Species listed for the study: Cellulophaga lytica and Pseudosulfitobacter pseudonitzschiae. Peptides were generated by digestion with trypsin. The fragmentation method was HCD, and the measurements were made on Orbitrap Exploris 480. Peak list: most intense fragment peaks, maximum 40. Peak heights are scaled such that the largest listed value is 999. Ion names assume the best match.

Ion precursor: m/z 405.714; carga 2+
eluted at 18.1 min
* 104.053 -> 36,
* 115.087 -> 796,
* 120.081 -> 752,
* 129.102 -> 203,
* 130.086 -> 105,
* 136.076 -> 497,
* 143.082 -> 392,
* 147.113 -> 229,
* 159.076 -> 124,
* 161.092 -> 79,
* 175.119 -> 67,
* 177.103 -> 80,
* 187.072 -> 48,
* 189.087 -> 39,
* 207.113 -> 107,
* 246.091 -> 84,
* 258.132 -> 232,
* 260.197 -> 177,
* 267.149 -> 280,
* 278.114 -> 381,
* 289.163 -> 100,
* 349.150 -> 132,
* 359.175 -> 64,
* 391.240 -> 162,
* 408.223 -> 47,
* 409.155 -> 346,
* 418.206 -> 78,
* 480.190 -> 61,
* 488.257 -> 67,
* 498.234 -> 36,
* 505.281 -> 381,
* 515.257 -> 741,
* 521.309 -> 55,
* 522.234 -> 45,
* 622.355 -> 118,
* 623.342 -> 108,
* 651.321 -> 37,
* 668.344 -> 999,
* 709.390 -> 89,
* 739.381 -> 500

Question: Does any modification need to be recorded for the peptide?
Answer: No modification to report.

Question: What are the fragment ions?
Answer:
imm. M	104.05
a2	115.09
y1-H2O	129.10
y1-NH3	130.09
imm. Y	136.08
b2	143.08
y1	147.11
internal-NM	246.09
y2	260.20
internal-YN	278.11
internal-AYN	349.15
internal-NMI	359.18
y3	391.24
internal-YNM	409.16
internal-AYNM	480.19
y4-NH3	488.26
y4	505.28
y5-NH3	651.32
y5	668.34
y6	739.38

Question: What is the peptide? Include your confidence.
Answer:
  AAYNMIK: 99%

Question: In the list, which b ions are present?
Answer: b2.

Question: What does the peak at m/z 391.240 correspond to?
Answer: mz=391.240; ion=y3; description=the last 3 residues (MIK), charge 1+

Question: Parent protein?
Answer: Cysteine synthase (Celly_2945, F0RC98, Cellulophaga lytica), residues 45 to 51.